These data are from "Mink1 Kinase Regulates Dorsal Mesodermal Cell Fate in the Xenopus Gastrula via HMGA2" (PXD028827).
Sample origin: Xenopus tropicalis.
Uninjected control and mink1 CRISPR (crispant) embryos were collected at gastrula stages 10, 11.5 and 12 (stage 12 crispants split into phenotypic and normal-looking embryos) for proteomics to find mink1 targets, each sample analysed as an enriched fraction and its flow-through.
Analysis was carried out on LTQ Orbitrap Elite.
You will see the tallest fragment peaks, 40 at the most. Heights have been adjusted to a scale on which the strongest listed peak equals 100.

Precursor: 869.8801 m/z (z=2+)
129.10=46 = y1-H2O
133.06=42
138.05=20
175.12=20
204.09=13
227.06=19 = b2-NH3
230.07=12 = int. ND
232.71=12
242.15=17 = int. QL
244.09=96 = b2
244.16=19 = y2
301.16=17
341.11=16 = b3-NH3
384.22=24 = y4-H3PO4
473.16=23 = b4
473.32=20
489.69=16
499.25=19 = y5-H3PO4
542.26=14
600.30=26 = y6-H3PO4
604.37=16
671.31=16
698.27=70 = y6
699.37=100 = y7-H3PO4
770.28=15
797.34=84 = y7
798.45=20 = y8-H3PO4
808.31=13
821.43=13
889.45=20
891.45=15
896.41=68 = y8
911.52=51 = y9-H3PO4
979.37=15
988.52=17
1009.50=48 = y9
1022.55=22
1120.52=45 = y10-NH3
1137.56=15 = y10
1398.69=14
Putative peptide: DQNDEQLVVTDAS(+79.97)PK
Confidence in the match: 99%
Modified residues: phosphorylation on S13
Formula: C68H112N19O32P
Theoretical neutral mass: 1737.7458 Da
Share of listed intensity explained: 70%
Bond coverage: 8 of 14
Precursor neutral mass: 1737.746 Da